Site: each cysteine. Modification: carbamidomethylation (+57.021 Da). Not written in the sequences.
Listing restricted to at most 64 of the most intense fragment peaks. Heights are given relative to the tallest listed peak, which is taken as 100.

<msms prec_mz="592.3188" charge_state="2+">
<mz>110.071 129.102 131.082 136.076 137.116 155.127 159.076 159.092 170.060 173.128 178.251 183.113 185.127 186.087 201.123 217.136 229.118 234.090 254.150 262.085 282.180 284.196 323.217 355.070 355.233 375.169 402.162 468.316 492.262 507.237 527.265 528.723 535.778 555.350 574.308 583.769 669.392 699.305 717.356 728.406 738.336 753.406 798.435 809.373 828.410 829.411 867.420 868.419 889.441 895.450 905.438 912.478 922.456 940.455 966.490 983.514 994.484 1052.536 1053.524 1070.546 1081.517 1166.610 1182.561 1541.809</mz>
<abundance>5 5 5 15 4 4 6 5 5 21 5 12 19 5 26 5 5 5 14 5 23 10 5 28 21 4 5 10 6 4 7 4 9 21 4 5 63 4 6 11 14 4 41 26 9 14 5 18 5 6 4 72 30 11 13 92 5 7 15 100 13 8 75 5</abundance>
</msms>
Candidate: ISANENSLAVR[Label:13C(6)15N(4)]
ID confidence: 0.99
Modifications: a heavy SILAC label on R11
Elemental formula: C42[13C]6H84N12[15N]4O18
Monoisotopic mass: 1182.6232 Da
Precursor mass error: -0.1 ppm
Explained intensity: 61%
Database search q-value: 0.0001
Source protein: LIM domain and actin-binding protein 1 (LIMA1, Q9UHB6)
Residues: 325-335
Species: Homo sapiens
Annotation: 1070.55 -> y10 | 983.51 -> y9 | 912.48 -> y8 | 669.39 -> y6 | 798.44 -> y7 | 201.12 -> b2 | 173.13 -> a2 | 355.23 -> y3 | 555.35 -> y5 | 185.13 -> y1 | 1053.52 -> y10-NH3 | 829.41 -> b8 | 254.15 -> b3-H2O | 966.49 -> y9-NH3 | 183.11 -> b2-H2O | 468.32 -> y4 | 284.20 -> y2 | 535.78 -> y10^2+ | 527.27 -> y10-NH3^2+ | 1052.54 -> y10-H2O | 492.26 -> y9^2+ | 159.08 -> SA internal | 895.45 -> y8-NH3 | 186.09 -> AN internal | 402.16 -> SANE internal | 131.08 -> SA-CO internal

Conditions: Taxon: Homo sapiens. Jurkat-PD-1-OST cells mixed with SILAC heavy (Lys8/Arg10) Raji cells plus SEE, lysed in n-dodecyl-β-maltoside, Strep-Tactin affinity purification, trypsin digestion; Orbitrap Fusion Lumos HCD data-dependent acquisition. Recorded for this sample: strain: Jurkat T cells with heavy-labelled Raji B cells; material: PD-1-OST affinity-purified complexes from cell lysate; extract: Strep-Tactin affinity purification. enzyme=trypsin. Data were collected on Orbitrap Fusion Lumos. The software merged each recognised isotope cluster into one peak at charge 1.